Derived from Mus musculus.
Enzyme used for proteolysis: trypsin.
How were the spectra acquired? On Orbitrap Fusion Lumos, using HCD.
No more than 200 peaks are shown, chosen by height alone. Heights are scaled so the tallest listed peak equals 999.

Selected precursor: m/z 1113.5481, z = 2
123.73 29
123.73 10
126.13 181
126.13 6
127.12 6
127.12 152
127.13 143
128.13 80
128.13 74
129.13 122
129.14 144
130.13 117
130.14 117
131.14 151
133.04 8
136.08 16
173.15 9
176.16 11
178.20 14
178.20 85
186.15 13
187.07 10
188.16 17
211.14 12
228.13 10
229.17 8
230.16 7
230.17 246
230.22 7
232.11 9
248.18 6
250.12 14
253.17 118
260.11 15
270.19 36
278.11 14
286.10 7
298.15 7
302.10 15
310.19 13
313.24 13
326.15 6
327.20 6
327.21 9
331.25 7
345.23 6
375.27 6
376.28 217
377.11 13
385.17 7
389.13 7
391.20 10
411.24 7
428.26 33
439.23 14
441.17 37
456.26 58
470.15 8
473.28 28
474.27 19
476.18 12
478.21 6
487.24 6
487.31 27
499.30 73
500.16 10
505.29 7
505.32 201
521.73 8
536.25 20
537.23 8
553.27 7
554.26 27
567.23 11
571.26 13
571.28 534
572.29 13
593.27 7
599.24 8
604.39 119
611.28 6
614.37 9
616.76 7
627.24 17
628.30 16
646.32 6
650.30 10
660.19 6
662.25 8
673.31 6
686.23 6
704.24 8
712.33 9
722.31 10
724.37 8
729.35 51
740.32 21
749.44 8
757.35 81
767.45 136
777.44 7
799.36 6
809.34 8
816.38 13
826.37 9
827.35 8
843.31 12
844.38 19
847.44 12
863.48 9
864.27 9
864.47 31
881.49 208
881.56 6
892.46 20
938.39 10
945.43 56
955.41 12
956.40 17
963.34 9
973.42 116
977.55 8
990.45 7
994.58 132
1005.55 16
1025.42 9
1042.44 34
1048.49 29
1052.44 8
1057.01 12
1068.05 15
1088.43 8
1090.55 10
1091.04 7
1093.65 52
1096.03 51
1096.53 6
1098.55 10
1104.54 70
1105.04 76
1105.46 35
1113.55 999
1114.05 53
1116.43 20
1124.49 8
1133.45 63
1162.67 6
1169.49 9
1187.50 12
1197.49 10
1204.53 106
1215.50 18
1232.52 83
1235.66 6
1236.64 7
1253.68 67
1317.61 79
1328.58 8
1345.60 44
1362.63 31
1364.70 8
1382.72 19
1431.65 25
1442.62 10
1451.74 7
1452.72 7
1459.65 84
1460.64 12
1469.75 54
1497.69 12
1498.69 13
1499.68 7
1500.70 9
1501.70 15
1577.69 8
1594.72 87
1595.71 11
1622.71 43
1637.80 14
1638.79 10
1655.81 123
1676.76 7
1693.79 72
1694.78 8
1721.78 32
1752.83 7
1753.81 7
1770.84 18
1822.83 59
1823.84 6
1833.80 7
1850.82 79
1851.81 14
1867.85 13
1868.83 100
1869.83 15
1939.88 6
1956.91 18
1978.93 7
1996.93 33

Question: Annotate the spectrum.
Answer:
| m/z | ion |
|---|---|
| 376.28 | y1 +K[TMT6plex] |
| 505.32 | y2 +E |
| 604.39 | y3 +V |
| 767.45 | y4 +Y |
| 881.49 | y5 +N |
| 994.58 | y6 +I |
| 1093.65 | y7 +V |
| 1253.68 | y8 +C[Carbamidomethyl] |
| 1382.72 | y9 +E |
| 1469.75 | y10 +S |
| 1655.81 | y12 +GE |
| 1770.84 | y13 +D |
| 1956.91 | y15 +GE |
| 1057.01 | y16(2+) +R |
| 270.19 | b2 +LR |
| 327.21 | b3 +G |
| 456.26 | b4 +E |
| 571.28 | b5 +D |
| 628.30 | b6 +G |
| 757.35 | b7 +E |
| 844.38 | b8 +S |
| 973.42 | b9 +E |
| 1133.45 | b10 +C[Carbamidomethyl] |
| 567.23 | b10(2+) |
| 1232.52 | b11 +V |
| 616.76 | b11(2+) |
| 1345.60 | b12 +I |
| 673.31 | b12(2+) |
| 1459.65 | b13 +N |
| 1622.71 | b14 +Y |
| 1721.78 | b15 +V |
| 1850.82 | b16 +E |
| 487.31 | y2-18 |
| 749.44 | y4-18 |
| 863.48 | y5-18 |
| 864.47 | y5-17 |
| 977.55 | y6-17 |
| 1235.66 | y8-18 |
| 1236.64 | y8-17 |
| 1364.70 | y9-18 |
| 1451.74 | y10-18 |
| 1452.72 | y10-17 |
| 1637.80 | y12-18 |
| 1752.83 | y13-18 |
| 1753.81 | y13-17 |
| 1939.88 | y15-17 |
| 1048.49 | y16-17(2+) |
| 253.17 | b2-17 |
| 310.19 | b3-17 |
| 439.23 | b4-17 |
| 553.27 | b5-18 |
| 554.26 | b5-17 |
| 611.28 | b6-17 |
| 740.32 | b7-17 |
| 826.37 | b8-18 |
| 827.35 | b8-17 |
| 955.41 | b9-18 |
| 956.40 | b9-17 |
| 478.21 | b9-18(2+) |
| 1116.43 | b10-17 |
| 1215.50 | b11-17 |
| 1328.58 | b12-17 |
| 1442.62 | b13-17 |
| 1833.80 | b16-17 |
| 428.26 | a4 |
| 729.35 | a7 |
| 816.38 | a8 |
| 945.43 | a9 |
| 1105.46 | a10 |
| 1204.53 | a11 |
| 1317.61 | a12 |
| 1431.65 | a13 |
| 1594.72 | a14 |
| 1693.79 | a15 |
| 1822.83 | a16 |
| 1104.54 | prec-18(2+) |
| 1113.55 | prec(2+) |
| 187.07 | int. GE |
| 228.13 | int. IN |
| 232.11 | int. C[Carbamidomethyl]V-28 |
| 250.12 | int. NY-28 |
| 260.11 | int. C[Carbamidomethyl]V |
| 278.11 | int. NY |
| 302.10 | int. GED |
| 327.20 | int. VIN |
| 377.11 | int. SEC[Carbamidomethyl] |
| 389.13 | int. DGES |
| 391.20 | int. INY |
| 476.18 | int. SEC[Carbamidomethyl]V |
| 487.24 | int. C[Carbamidomethyl]VIN |
| 133.04 | imm C(cam) |
| 136.08 | imm Y |
| 230.17 | cleaved tag |
| 126.13 | tag reporter |
| 126.13 | tag reporter |
| 127.12 | tag reporter |
| 127.12 | tag reporter |
| 127.13 | tag reporter |
| 128.13 | tag reporter |
| 128.13 | tag reporter |
| 129.13 | tag reporter |
| 129.14 | tag reporter |
| 130.13 | tag reporter |
| 130.14 | tag reporter |
| 131.14 | tag reporter |
| 572.29 | b5 iso1 |
| 1105.04 | prec-18(2+) iso1 |
| 1114.05 | prec(2+) iso1 |
| 1595.71 | a14 iso1 |
| 1694.78 | a15 iso1 |
| 1823.84 | a16 iso1 |
| 1851.81 | b16 iso1 |

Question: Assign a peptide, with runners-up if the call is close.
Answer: LRGEDGESEC[Carbamidomethyl]VINYVEK[TMT6plex]
Match confidence: 0.99